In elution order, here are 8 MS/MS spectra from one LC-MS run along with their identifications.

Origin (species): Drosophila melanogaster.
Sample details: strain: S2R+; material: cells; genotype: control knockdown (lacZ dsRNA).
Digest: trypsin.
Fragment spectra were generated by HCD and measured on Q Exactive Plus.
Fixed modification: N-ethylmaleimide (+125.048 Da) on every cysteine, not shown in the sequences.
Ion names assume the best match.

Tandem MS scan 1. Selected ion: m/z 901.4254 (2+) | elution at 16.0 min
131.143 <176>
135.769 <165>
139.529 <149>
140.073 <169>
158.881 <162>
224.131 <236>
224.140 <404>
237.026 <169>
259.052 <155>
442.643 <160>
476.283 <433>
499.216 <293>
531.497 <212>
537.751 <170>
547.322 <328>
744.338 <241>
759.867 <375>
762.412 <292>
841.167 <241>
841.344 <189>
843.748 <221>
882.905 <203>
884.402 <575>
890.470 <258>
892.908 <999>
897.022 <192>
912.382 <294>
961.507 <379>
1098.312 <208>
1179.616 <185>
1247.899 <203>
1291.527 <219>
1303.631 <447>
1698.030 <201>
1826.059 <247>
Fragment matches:
476.283,y4
547.322,y5 +A
762.412,y7 +NT
890.470,y8 +Q
961.507,y9 +A
1303.631,y12 +NNN
759.867,y14++ +SQ
499.216,b5
841.344,b8 +NNN
912.382,b9 +A
892.908,precursor-NH3++
Call: [Gln->pyro-Glu]-QTASQNNNAQNTASNKK
Est. probability: 90%
Modified residues: cyclisation to pyroglutamate on the N-terminus | Molecular formula: C70H116N26O30 | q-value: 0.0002 | Source protein: La-related protein 1 (larp, Q9VAW5)

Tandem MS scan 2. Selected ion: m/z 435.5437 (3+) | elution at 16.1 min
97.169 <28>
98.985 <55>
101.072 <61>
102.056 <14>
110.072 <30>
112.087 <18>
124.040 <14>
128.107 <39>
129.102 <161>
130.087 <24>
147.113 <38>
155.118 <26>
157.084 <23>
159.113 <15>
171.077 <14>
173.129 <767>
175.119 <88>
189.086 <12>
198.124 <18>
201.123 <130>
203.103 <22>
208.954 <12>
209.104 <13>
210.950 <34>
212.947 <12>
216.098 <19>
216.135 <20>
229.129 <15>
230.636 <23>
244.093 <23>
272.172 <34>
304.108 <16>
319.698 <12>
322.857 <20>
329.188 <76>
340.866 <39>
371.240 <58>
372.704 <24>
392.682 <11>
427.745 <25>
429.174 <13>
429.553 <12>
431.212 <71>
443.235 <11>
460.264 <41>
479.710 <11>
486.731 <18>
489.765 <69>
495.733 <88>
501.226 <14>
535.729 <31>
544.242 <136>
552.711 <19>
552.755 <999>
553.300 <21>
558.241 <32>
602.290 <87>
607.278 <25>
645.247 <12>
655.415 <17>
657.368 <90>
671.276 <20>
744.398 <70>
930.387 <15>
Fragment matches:
175.119,y1 +R
460.264,y3 +RE
230.636,y3++
431.212,y7++
495.733,y8++ +E
552.755,y9++ +N
602.290,y10++ +V
201.123,b2 +TV
443.235,y3-NH3
486.731,y8-H2O++
544.242,y9-NH3++
173.129,a2
216.098,NE-CO internal
244.093,NE internal
429.174,NENA internal
102.056,immonium E
112.087,immonium R-NH3
Call: TVNENATDRER
Est. probability: 99%
Modified residues: none | Molecular formula: C50H85N19O22 | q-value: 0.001

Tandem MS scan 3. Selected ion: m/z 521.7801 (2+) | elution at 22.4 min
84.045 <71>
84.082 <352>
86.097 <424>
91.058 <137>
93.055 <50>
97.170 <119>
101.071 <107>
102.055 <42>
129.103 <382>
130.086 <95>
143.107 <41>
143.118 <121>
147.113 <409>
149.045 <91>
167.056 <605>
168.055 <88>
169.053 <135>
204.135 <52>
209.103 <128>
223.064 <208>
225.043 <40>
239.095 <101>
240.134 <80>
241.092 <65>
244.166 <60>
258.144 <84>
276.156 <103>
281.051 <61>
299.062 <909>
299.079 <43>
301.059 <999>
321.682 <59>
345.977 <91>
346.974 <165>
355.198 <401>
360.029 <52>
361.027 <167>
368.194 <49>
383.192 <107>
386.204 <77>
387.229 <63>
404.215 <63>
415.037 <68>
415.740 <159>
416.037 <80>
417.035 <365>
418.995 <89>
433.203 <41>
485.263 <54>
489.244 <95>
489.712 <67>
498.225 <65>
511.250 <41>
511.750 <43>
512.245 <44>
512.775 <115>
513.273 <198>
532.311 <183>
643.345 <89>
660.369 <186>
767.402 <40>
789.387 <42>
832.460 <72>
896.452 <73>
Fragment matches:
147.113,y1 +K
276.156,y2 +E
404.215,y3 +Q
532.311,y4 +K
660.369,y5 +Q
387.229,y6++ +I
415.740,y7++ +G
383.192,b4
511.250,b5 +Q
767.402,b7 +KQ
896.452,b8 +E
129.103,y1-H2O
130.086,y1-NH3
258.144,y2-H2O
386.204,y3-H2O
643.345,y5-NH3
321.682,y5-H2O++
84.045,a1
355.198,a4
512.775,precursor-H2O++
513.273,precursor-NH3++
84.082,immonium K-NH3
86.097,immonium L/I
101.071,immonium Q
102.055,immonium E
Call: [Gln->pyro-Glu]-QTGIQKQEK
Est. probability: 99%
Modified residues: cyclisation to pyroglutamate on the N-terminus | Molecular formula: C44H75N13O16 | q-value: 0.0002

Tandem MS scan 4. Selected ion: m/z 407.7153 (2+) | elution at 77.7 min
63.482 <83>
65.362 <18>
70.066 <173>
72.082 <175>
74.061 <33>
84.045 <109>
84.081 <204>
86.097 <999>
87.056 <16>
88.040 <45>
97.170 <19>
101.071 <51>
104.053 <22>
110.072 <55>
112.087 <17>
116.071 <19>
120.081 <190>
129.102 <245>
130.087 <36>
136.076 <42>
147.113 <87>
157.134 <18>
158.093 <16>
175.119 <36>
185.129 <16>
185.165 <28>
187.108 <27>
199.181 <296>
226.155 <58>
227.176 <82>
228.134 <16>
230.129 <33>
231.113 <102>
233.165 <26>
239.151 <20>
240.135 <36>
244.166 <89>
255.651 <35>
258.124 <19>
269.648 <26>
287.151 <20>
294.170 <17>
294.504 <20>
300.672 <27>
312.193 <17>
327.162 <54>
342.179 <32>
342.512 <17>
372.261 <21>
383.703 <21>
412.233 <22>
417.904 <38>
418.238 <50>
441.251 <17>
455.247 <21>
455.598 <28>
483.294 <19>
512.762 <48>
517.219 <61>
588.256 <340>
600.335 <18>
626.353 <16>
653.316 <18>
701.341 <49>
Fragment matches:
175.119,y1 +R
517.219,y4 +GCG
588.256,y5 +A
701.341,y6 +L
227.176,b2 +LL
158.093,y1-NH3
199.181,a2
157.134,LA-CO internal
185.129,LA internal
86.097,immonium L/I
112.087,immonium R-NH3
Call: LLAGCGR
Est. probability: 95%
Modified residues: only the fixed ones | Molecular formula: C34H59N11O10S | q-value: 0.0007

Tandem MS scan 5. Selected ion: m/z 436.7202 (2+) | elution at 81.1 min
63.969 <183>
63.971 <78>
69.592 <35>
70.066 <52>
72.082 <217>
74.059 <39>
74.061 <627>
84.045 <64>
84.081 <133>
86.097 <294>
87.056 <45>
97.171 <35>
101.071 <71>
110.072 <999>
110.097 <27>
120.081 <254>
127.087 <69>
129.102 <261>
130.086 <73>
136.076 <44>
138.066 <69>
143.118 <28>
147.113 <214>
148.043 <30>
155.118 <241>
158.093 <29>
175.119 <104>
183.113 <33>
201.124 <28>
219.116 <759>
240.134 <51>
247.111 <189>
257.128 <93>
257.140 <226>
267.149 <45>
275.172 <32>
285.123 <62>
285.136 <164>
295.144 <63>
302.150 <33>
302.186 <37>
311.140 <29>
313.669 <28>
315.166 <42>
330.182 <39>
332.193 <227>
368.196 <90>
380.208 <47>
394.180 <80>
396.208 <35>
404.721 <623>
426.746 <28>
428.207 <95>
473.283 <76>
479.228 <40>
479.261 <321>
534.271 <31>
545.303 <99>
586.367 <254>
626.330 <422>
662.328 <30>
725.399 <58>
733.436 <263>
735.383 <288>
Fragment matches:
147.113,y1 +K
275.172,y2 +Q
332.193,y3 +G
479.261,y4 +F
240.134,y4++
626.330,y5 +F
313.669,y5++
725.399,y6 +V
247.111,b2 +M[Oxidation]V
394.180,b3 +F
129.102,y1-H2O
130.086,y1-NH3
315.166,y3-NH3
183.113,b2-CH4SO
330.182,b3-CH4SO
534.271,b5-CH4SO
662.328,b6-CH4SO
219.116,a2
404.721,precursor-CH4SO++
428.207,precursor-NH3++
72.082,immonium V
84.045,immonium Q-NH3
84.081,immonium K-NH3
101.071,immonium Q
120.081,immonium F
Call: M[Oxidation]VFFGQK
Est. probability: 99%
Modified residues: oxidation on M1 | Molecular formula: C41H61N9O10S | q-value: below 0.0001

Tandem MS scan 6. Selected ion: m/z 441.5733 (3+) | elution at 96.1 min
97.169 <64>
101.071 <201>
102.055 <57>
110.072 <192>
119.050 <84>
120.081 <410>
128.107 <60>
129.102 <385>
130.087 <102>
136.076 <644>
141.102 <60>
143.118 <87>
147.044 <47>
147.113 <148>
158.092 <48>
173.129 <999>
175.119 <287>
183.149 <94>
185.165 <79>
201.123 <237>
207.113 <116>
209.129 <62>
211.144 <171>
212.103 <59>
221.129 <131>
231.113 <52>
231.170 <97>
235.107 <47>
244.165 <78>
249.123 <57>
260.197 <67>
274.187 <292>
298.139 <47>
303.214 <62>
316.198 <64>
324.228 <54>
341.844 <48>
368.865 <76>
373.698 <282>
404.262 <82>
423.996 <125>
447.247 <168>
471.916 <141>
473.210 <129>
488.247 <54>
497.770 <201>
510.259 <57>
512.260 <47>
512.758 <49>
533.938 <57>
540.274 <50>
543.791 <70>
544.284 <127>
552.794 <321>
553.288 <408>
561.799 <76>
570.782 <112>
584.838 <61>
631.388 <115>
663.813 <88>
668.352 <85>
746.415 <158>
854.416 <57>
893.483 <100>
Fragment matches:
175.119,y1 +R
303.214,y2 +K
404.262,y3 +T
631.388,y5 +NL
316.198,y5++
746.415,y6 +D
893.483,y7 +F
447.247,y7++
497.770,y8++ +T
561.799,y9++ +Q
201.123,b2 +SL
158.092,y1-NH3
552.794,y9-H2O++
553.288,y9-NH3++
173.129,a2
221.129,TF-CO internal
231.113,TF-H2O internal
249.123,TF internal
101.071,immonium Q
120.081,immonium F
Call: SLQTFDNLTKR
Est. probability: 99%
Modified residues: none | Molecular formula: C57H95N17O19 | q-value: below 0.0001

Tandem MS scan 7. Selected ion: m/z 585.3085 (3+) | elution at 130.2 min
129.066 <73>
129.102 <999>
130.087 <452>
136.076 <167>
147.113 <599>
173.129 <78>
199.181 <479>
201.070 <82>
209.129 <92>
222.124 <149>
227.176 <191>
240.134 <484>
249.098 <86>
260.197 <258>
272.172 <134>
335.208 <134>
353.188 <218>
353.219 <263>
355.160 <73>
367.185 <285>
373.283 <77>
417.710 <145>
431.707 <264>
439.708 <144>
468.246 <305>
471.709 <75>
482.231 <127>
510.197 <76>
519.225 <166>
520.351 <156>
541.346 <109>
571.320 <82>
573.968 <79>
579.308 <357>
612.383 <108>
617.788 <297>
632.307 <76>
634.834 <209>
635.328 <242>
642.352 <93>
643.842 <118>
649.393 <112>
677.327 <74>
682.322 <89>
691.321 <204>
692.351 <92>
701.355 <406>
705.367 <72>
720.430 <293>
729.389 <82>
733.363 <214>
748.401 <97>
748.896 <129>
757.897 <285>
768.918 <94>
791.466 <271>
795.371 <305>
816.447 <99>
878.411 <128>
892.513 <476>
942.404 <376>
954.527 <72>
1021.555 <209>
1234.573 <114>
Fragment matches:
147.113,y1 +K
260.197,y2 +I
373.283,y3 +L
520.351,y4 +F
649.393,y5 +E
720.430,y6 +A
791.466,y7 +A
892.513,y8 +T
1021.555,y9 +E
643.842,y11++ +QH
701.355,y12++ +D
757.897,y13++ +I
240.134,b2 +[Gln->pyro-Glu]-QK
353.219,b3 +I
468.246,b4 +D
733.363,b6 +QH
367.185,b6++
431.707,b7++ +E
482.231,b8++ +T
1234.573,b11 +AAE
617.788,b11++
691.321,b12++ +F
129.102,y1-H2O
130.087,y1-NH3
634.834,y11-H2O++
635.328,y11-NH3++
692.351,y12-H2O++
748.896,y13-H2O++
222.124,b2-H2O
335.208,b3-H2O
682.322,b12-H2O++
705.367,a6
579.308,precursor-H2O+++
199.181,LI-CO internal
227.176,LI internal
510.197,DQHE internal
Call: [Gln->pyro-Glu]-QKIDQHETAAEFLIK
Est. probability: 99%
Modified residues: cyclisation to pyroglutamate on the N-terminus | Molecular formula: C79H124N20O25 | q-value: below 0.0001 | Source protein: Karst, isoform E (kst, A8JNJ6)

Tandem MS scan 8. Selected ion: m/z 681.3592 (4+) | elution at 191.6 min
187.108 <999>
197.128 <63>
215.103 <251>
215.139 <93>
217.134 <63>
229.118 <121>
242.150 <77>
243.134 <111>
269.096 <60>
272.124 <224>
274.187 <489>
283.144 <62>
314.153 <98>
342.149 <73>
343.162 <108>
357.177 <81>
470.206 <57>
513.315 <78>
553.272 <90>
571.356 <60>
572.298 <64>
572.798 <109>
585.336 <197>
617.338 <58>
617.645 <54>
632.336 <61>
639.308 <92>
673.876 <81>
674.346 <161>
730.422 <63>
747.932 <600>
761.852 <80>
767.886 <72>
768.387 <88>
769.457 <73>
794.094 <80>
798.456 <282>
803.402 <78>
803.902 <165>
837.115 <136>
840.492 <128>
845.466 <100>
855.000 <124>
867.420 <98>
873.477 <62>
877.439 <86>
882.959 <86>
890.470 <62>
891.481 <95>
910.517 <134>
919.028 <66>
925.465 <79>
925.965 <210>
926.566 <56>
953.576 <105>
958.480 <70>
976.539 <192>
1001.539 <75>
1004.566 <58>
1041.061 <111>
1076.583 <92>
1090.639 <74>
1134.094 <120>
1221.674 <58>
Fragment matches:
274.187,y2 +VR
585.336,y5 +PVD
769.457,y7 +AL
840.492,y8 +A
953.576,y9 +L
1090.639,y10 +H
747.932,y14++
798.456,y15++ +T
855.000,y16++ +L
919.028,y17++ +Q
976.539,y18++ +D
1041.061,y19++ +E
1076.583,y20++ +A
1134.094,y21++ +D
794.094,y22+++ +L
215.103,b2 +DV
272.124,b3 +G
343.162,b4 +A
910.517,y17-NH3++
187.108,a2
197.128,PV internal
215.139,LT internal
229.118,LD internal
242.150,QL internal
357.177,DQL internal
Call: DVGALDAEDQLTPLGHHLAALPVDVR
Est. probability: 99%
Modified residues: none | Molecular formula: C119H192N34O39 | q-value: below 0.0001 | Source protein: Putative ATP-dependent RNA helicase DHX57 (Dmel\CG1582, Q9VZ55)